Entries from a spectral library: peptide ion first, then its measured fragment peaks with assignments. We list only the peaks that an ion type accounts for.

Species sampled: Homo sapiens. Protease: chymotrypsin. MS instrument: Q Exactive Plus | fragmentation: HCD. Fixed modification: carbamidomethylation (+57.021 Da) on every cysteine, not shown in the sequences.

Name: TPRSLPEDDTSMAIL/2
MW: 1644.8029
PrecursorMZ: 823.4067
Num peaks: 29
104.053 55 Imm-M
132.102 16 y1
157.133 27 int AI-28
185.128 30 int AI
199.107 13 b2
201.123 14 int SL
227.102 17 int PE
245.186 53 y2
290.116 13 int SMA
506.240 13 b9^2+
547.758 15 b10-18^2+
555.326 44 b5
556.762 34 b10^2+
591.274 100 b11-18^2+
600.279 46 b11^2+
656.793 44 b12-18^2+
665.798 27 b12^2+
692.314 47 b13-18^2+
701.315 49 b13^2+
781.409 16 b7
814.400 14 precursor-18^2+
896.438 14 b8
1011.474 22 b9
1112.516 12 b10
1181.544 46 b11-18
1199.550 42 b11
1330.597 24 b12
1373.633 23 a13
1401.631 96 b13
Estimated confidence: 99%

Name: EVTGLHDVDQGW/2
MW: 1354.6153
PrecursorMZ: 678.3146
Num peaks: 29
101.071 10 Imm-Q
102.055 16 a1
110.071 18 Imm-H
159.091 63 Imm-W
187.087 8 y1-18
201.123 100 a2
205.097 85 y1
211.107 15 b2-18
229.118 23 b2
244.090 7 int DQ
244.108 10 y2-18
253.092 7 int HD
262.118 77 y2
312.158 7 b3-18
372.167 11 y3-18
409.218 6 int TGLH
467.187 15 int HDVD
734.346 22 b7-18
752.355 20 b7
833.411 16 b8-18
851.425 18 b8
948.439 25 b9-18
966.452 24 b9
1076.502 11 b10-18
1094.509 24 b10
1110.485 6 y10-17
1127.513 20 y10
1133.523 13 b11-18
1151.533 24 b11
Estimated confidence: 99%

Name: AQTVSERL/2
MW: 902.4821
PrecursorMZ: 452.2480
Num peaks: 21
101.071 4 Imm-Q
102.055 9 Imm-E
132.102 5 y1
172.108 4 a2
173.128 12 int TV-28
183.076 32 b2-17
183.112 3 int TV-18
200.103 43 b2
201.123 8 int TV
271.176 3 y2-17
283.139 9 b3-18
288.202 6 y2
301.150 7 b3
343.695 4 y6-18^2+
407.723 9 y7-18^2+
417.245 4 y3
504.277 44 y4
603.346 31 y5
686.385 6 y6-18
704.393 100 y6
815.425 12 y7-17
Estimated confidence: 99%

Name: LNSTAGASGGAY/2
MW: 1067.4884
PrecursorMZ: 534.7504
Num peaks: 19
136.076 53 Imm-Y
182.081 100 y1
186.087 5 int GGA
200.103 3 int AGA
202.082 19 int SGG
211.107 3 b2-17
228.134 11 b2
253.118 16 y2
273.119 23 int GASG
298.138 3 b3-17
310.139 8 y3
315.166 4 b3
398.206 3 b4-18
454.194 5 y5
469.239 3 b5-18
598.283 3 b7-17
798.371 5 b10-18
816.376 4 b10
869.411 3 b11-18
Estimated confidence: 99%